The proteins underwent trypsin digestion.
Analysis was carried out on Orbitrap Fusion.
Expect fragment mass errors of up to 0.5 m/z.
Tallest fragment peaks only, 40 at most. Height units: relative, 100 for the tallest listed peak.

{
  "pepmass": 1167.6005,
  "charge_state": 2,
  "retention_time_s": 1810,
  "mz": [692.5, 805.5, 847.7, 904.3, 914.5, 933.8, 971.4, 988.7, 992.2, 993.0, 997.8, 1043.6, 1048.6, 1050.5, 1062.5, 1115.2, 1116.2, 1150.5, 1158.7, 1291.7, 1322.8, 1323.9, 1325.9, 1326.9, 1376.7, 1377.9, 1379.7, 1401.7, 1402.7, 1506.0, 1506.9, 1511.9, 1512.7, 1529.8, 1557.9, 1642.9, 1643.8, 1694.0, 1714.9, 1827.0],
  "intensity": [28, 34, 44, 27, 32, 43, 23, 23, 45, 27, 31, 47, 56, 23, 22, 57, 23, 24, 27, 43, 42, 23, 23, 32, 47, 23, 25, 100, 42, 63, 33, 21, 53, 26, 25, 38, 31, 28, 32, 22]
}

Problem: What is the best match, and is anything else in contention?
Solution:
  THIGVLALQGSVDEHLEC[+57.0215]LSR (99%)

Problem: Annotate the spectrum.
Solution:
  914.5 y7
  1043.6 y8 +E
  1401.7 y12
  1529.8 y13 +Q
  1642.9 y14 +L
  1827.0 y16 +LA
  992.2 y18 2+ +GV
  1048.6 y19 2+ +I
  692.5 b7
  805.5 b8 +L
  933.8 b9 +Q
  1291.7 b13
  1557.9 b15 +EH
  1402.7 y12 13C
  1643.8 y14 13C

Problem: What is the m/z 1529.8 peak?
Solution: m/z 1529.8 is due to y13, that is, the last 13 residues (QGSVDEHLECLSR), charge 1+.

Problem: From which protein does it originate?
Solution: Pyridoxal 5'-phosphate synthase subunit PdxT (pdxT, A0ABT5UTQ0), residues 9 to 29.

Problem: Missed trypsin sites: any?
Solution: None.